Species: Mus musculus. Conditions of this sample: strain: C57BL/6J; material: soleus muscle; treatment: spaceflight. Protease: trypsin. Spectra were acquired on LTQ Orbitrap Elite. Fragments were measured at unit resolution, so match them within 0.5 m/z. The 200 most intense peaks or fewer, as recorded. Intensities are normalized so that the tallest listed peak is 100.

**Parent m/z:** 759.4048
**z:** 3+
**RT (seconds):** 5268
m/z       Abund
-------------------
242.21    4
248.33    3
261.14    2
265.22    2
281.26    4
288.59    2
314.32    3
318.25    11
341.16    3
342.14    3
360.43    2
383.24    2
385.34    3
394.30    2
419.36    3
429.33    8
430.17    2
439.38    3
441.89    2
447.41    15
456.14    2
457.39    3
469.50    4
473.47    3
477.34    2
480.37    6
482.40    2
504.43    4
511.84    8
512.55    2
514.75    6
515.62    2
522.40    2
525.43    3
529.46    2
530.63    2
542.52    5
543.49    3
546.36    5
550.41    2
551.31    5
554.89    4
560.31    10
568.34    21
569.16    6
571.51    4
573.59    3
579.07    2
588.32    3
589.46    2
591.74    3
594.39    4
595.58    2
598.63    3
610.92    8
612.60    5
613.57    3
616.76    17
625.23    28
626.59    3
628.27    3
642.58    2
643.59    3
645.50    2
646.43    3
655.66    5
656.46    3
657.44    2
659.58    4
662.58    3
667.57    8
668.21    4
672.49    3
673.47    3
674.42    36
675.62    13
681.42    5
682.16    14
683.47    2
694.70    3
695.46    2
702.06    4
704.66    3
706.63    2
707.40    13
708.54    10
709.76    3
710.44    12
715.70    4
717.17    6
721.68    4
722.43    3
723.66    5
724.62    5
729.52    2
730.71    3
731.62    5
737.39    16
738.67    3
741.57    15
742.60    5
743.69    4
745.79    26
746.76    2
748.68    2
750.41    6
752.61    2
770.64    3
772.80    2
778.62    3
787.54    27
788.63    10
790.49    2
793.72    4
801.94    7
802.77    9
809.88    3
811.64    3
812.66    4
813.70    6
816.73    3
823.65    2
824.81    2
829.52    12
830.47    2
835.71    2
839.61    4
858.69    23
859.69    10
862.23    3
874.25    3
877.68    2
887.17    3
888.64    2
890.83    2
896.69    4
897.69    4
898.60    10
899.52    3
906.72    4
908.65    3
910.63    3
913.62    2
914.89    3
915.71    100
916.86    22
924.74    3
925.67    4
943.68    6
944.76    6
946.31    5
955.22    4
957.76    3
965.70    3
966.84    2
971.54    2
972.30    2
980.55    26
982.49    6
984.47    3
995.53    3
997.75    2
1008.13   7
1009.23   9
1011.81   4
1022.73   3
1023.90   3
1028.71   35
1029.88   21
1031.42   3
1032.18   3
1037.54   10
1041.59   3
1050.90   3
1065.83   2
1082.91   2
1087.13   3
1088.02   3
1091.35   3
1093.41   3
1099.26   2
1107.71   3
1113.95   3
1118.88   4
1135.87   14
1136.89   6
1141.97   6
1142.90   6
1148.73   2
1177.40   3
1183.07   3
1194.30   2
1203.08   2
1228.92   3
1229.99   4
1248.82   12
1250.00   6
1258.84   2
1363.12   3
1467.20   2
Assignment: GH[+57.0215]LDNISNNLLIGAINIENGK
How sure: doubtful, 30%
Other contenders: [+57.0215]-GHLDNISNNLLIGAINIENGK (doubtful, 25%); GHLD[+57.0215]NISNNLLIGAINIENGK (doubtful, 20%)
Positional isomers that this scan does not fully resolve.
Measured neutral mass: 2275.193 Da
Ion assignments (first sequence): 915.71: y9 or b17^2, 674.42: y6, 1028.71: y10, 625.23: b11^2, 787.54: y7, 745.79: b14^2, 858.69: y8, 1029.88: y10 13C, 568.34: b10^2, 447.41: y4, 1135.87: b10, 675.62: y6 13C, 707.40: b6, 1248.82: b11, 318.25: y3, 788.63: y7 13C, 1037.54: b19^2, 560.31: y5, 859.69: y8 13C, 898.60: y9-NH3, 1250.00: b11 13C, 1136.89: b10 13C, 480.37: b4, 594.39: b5, 908.65: b8, 899.52: y9-NH3 13C